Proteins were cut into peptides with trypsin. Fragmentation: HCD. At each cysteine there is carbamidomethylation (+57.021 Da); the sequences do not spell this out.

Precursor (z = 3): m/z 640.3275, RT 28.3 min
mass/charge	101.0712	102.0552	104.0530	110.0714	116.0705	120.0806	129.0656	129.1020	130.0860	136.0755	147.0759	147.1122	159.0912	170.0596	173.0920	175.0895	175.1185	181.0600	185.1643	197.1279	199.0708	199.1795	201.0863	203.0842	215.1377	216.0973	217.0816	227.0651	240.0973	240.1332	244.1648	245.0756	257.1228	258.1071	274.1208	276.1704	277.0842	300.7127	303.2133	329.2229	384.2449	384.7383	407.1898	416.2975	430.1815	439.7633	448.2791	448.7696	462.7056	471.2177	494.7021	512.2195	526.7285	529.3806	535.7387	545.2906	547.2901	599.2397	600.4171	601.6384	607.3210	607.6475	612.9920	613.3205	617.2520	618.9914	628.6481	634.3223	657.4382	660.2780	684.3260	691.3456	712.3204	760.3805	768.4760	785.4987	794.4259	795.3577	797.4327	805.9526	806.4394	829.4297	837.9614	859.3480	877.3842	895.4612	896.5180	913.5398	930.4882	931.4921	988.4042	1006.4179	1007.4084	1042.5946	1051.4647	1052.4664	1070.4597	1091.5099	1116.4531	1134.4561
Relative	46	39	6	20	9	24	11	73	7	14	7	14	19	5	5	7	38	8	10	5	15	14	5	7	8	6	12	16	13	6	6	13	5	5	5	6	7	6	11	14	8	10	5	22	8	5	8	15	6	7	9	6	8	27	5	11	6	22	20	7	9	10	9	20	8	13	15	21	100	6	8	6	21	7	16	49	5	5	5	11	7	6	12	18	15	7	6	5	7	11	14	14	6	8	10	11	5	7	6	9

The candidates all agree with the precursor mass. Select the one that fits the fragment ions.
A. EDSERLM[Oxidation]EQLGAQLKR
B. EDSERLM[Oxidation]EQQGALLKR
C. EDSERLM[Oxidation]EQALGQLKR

Select B (EDSERLM[Oxidation]EQQGALLKR). For the b and y ions, the match counts are 14 for A, 17 for B and 14 for C.

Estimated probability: 99%
Interpreted peaks:
  657.4382 y6
  785.4987 y7
  101.0712 Q immonium
  102.0552 a1
  175.1185 y1
  529.3806 y4
  416.2975 y3
  599.2397 b5-H2O
  712.3204 b6-H2O
  634.3223 precursor-H2O+++
  600.4171 y5
  859.3480 b7-H2O
  768.4760 y7-NH3
  227.0651 b2-H2O
  448.7696 y8-NH3++
  1006.4179 b8
  988.4042 b8-H2O
  329.2229 y6++
  618.9914 precursor-CH4SO+++
  245.0756 b2
  240.0973 EQ-H2O internal
  217.0816 a2
  129.0656 GA internal
  303.2133 y2
  384.7383 y7-NH3++
  494.7021 b8-H2O++
  1134.4561 b9
  430.1815 b7-H2O++
  617.2520 b5
  1042.5946 y9
  895.4612 y15++
  277.0842 M[Oxidation]E internal
  300.7127 y5++
  829.4297 y14-NH3++
  660.2780 b11++
  104.0530 M immonium
  1116.4531 b9-H2O
  896.5180 y8-NH3
  794.4259 y13++
  257.1228 QQ internal
  258.1071 EQ internal